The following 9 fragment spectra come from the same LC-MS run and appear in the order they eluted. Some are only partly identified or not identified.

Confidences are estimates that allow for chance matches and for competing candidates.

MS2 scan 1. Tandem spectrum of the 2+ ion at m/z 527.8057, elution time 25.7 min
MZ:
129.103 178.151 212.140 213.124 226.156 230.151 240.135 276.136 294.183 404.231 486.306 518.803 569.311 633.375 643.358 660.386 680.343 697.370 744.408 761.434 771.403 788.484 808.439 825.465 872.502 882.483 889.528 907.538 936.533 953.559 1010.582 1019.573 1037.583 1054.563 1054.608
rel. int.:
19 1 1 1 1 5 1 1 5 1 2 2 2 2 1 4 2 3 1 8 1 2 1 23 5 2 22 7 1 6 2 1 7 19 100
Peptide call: TKKQFQKF
Confidence: secure
Elemental formula: C50H79N13O12
Cleavages seen: 7 of 7
Order taken from the database: none
Explained peaks: 294.183 -> y2 +KF; 569.311 -> y4 +FQ; 697.370 -> y5 +Q; 825.465 -> y6 +K; 953.559 -> y7 +K; 230.151 -> b2 +TK; 486.306 -> b4 +KQ; 633.375 -> b5 +F; 761.434 -> b6 +Q; 889.528 -> b7 +K; 404.231 -> y3-H2O; 680.343 -> y5-NH3; 808.439 -> y6-NH3; 936.533 -> y7-NH3; 212.140 -> b2-H2O; 213.124 -> b2-NH3; 744.408 -> b6-NH3; 872.502 -> b7-NH3; 518.803 -> precursor-H2O++; 1054.608 -> precursor

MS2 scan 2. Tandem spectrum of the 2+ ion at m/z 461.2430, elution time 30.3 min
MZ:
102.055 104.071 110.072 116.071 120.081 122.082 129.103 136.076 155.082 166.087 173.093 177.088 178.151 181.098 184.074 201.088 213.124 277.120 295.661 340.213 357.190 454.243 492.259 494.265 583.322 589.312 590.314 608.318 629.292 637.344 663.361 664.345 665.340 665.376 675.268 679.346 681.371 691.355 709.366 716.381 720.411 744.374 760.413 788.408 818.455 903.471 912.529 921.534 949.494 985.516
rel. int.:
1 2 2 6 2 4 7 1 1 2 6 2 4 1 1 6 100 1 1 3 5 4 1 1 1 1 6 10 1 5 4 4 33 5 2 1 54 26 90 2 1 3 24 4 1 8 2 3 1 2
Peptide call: unassigned

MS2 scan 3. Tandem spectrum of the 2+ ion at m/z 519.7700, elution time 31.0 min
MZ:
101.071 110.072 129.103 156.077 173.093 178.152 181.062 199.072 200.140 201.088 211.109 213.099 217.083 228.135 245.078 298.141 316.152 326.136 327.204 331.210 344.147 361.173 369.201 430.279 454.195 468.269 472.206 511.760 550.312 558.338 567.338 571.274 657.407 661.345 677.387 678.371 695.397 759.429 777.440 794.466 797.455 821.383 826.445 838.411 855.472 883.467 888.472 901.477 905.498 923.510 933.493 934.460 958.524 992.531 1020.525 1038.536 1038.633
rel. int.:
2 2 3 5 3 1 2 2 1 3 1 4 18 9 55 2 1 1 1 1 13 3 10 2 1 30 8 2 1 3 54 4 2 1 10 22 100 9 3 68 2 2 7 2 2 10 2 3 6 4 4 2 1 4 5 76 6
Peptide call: DEVQVVRGH
Confidence: secure
Elemental formula: C43H71N15O15
Cleavages seen: 8 of 8
Order taken from the database: none
Explained peaks: 156.077 -> y1 +H; 213.099 -> y2 +G; 369.201 -> y3 +R; 468.269 -> y4 +V; 567.338 -> y5 +V; 695.397 -> y6 +Q; 794.466 -> y7 +V; 923.510 -> y8 +E; 245.078 -> b2 +DE; 344.147 -> b3 +V; 472.206 -> b4 +Q; 571.274 -> b5 +V; 826.445 -> b7 +VR; 883.467 -> b8 +G; 550.312 -> y5-NH3; 678.371 -> y6-NH3; 777.440 -> y7-NH3; 905.498 -> y8-H2O; 326.136 -> b3-H2O; 454.195 -> b4-H2O; 217.083 -> a2; 316.152 -> a3; 855.472 -> a8; 1038.536 -> precursor; 200.140 -> internal-VQ-CO; 228.135 -> internal-VQ; 327.204 -> internal-VQV; 101.071 -> imm Q; 110.072 -> imm H

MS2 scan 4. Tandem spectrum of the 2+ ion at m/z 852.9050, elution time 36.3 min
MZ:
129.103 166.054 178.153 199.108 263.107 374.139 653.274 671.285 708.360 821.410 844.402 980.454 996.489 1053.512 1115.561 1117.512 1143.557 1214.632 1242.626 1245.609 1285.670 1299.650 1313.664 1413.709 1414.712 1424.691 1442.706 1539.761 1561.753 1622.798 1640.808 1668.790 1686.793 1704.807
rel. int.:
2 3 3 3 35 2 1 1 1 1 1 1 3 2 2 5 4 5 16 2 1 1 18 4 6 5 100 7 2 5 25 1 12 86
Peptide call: [Acetyl]-TTSQKHRDFVAEPM[Oxidation]
Confidence: secure
Elemental formula: C72H113N21O25S
Cleavages seen: 10 of 13
Order taken from the database: T2-Q4, R7-D8
Explained peaks: 166.054 -> y1 +M[Oxidation]; 263.107 -> y2 +P; 980.454 -> y8; 1117.512 -> y9 +H; 1245.609 -> y10 +K; 1561.753 -> y13 +TSQ; 996.489 -> b8; 1143.557 -> b9 +F; 1242.626 -> b10 +V; 1313.664 -> b11 +A; 1442.706 -> b12 +E; 1539.761 -> b13 +P; 199.108 -> y2-CH4SO; 374.139 -> y3-H2O; 1053.512 -> y9-CH4SO; 1424.691 -> b12-H2O; 1115.561 -> a9; 1214.632 -> a10; 1285.670 -> a11; 1414.712 -> a12; 1704.807 -> precursor

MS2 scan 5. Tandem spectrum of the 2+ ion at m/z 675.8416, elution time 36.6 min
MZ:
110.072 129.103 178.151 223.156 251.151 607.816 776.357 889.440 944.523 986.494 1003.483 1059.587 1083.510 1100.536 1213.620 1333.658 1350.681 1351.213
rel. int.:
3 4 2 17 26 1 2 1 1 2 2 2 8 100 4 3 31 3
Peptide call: HLPNLTEEQRN
Confidence: secure
Elemental formula: C56H91N19O20
Cleavages seen: 5 of 10
Order taken from the database: T6-N11
Explained peaks: 776.357 -> y6; 889.440 -> y7 +L; 1003.483 -> y8 +N; 1100.536 -> y9 +P; 1213.620 -> y10 +L; 251.151 -> b2 +HL; 1083.510 -> y9-NH3; 223.156 -> a2; 1350.681 -> precursor; 110.072 -> imm H

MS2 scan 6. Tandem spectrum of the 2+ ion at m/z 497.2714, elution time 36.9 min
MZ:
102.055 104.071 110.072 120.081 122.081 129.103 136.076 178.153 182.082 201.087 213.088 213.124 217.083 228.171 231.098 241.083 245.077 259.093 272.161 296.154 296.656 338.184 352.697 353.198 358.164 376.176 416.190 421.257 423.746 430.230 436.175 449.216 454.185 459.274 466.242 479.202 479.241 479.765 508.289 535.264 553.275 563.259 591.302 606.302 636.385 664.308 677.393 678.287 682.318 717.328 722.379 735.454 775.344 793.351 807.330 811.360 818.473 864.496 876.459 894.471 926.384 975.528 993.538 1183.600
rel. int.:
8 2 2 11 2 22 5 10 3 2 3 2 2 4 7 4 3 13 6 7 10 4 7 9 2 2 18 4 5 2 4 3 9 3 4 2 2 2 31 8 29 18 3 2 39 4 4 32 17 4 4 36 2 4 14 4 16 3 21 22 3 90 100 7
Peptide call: EEVKSFRV
Confidence: secure
Elemental formula: C44H72N12O14
Cleavages seen: 6 of 7
Order taken from the database: F6-R7
Explained peaks: 421.257 -> y3 +FRV; 508.289 -> y4 +S; 636.385 -> y5 +K; 735.454 -> y6 +V; 864.496 -> y7 +E; 259.093 -> b2 +EE; 358.164 -> b3 +V; 876.459 -> b7; 423.746 -> y7-H2O++; 241.083 -> b2-H2O; 102.055 -> a1; 231.098 -> a2; 993.538 -> precursor; 120.081 -> imm F

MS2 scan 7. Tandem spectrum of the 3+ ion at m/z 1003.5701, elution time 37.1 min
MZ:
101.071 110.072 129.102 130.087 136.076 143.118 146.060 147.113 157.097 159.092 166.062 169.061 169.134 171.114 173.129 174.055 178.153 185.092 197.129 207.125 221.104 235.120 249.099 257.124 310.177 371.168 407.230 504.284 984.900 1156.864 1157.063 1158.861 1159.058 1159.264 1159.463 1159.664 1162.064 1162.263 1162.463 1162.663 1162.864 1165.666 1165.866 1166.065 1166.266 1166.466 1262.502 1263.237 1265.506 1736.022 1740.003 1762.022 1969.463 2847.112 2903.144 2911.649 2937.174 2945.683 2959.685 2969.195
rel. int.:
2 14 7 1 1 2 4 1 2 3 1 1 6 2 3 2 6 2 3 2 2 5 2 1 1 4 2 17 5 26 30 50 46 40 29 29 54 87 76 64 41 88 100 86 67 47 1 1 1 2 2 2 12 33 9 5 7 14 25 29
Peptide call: none found

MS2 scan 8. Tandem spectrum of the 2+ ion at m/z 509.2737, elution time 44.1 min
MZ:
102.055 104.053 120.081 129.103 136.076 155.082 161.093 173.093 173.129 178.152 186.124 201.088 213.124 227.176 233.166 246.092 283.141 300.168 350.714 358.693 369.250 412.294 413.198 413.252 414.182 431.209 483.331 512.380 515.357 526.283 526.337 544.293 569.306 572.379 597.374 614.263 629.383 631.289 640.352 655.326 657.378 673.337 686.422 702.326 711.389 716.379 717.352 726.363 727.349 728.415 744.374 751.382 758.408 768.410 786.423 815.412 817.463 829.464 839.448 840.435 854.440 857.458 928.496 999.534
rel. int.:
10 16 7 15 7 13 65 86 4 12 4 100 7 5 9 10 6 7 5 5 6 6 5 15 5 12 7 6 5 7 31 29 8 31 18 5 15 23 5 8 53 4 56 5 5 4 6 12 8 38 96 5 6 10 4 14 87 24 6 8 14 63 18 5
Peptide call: AEMNGKLIAA
Confidence: secure
Elemental formula: C43H76N12O14S
Cleavages seen: 8 of 9
Order taken from the database: A1-E2
Explained peaks: 161.093 -> y2 +AA; 515.357 -> y5 +KLI; 572.379 -> y6 +G; 686.422 -> y7 +N; 817.463 -> y8 +M; 201.088 -> b2 +AE; 631.289 -> b6; 744.374 -> b7 +L; 857.458 -> b8 +I; 928.496 -> b9 +A; 369.250 -> y4-H2O; 614.263 -> b6-NH3; 726.363 -> b7-H2O; 727.349 -> b7-NH3; 839.448 -> b8-H2O; 840.435 -> b8-NH3; 173.093 -> a2; 716.379 -> a7; 829.464 -> a8; 186.124 -> internal-GK; 227.176 -> internal-LI; 246.092 -> internal-MN; 300.168 -> internal-NGK; 412.294 -> internal-GKLI; 413.252 -> internal-NGKL; 431.209 -> internal-MNGK; 102.055 -> imm E; 104.053 -> imm M

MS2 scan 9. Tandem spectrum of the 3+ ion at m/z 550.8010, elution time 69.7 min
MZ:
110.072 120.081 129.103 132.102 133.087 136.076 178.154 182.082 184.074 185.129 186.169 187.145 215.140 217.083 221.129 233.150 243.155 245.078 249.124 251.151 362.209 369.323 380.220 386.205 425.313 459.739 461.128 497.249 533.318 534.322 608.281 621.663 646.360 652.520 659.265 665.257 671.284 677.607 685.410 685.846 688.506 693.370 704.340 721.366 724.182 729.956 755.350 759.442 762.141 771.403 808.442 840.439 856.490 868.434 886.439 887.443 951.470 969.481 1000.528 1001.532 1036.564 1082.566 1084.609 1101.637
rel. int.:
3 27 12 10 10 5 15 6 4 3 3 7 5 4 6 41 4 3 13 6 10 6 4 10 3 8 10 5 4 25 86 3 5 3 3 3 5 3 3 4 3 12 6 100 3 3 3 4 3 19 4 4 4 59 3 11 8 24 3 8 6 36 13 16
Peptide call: not identified
A peptide near this m/z would explain some peaks: HLDNQIFTI, 2+, precursor 550.79. Ions: 132.102 -> y1; 233.150 -> y2; 251.151 -> b2; 380.220 -> y3; 608.281 -> b5; 721.366 -> b6; 868.434 -> b7; 969.481 -> b8

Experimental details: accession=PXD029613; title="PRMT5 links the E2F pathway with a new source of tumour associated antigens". The sample material stems from Homo sapiens. Sample conditions: strain: HCT116; material: colon cancer cells. The peptides were analyzed without enzymatic digestion. Acquisition instrument: Orbitrap Fusion Lumos.